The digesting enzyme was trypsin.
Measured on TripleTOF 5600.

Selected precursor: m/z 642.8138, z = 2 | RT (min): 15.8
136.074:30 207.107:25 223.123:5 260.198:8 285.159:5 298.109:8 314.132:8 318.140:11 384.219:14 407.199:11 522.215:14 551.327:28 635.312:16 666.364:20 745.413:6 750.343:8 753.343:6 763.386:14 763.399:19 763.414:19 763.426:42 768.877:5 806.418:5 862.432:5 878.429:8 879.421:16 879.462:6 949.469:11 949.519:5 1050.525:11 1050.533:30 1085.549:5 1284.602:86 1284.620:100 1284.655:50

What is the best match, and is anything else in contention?
YATADPDTFRK
Probability: 99%
Other contenders: none close

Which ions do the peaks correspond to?
136.074 -> Y immonium, 314.132 -> internal PDT, 318.140 -> b3-H2O, 407.199 -> b4, 522.215 -> b5, 551.327 -> y4, 666.364 -> y5, 745.413 -> y6-H2O, 763.414 -> y6, 878.429 -> y7, 949.469 -> y8, 1050.525 -> y9, 1284.620 -> prec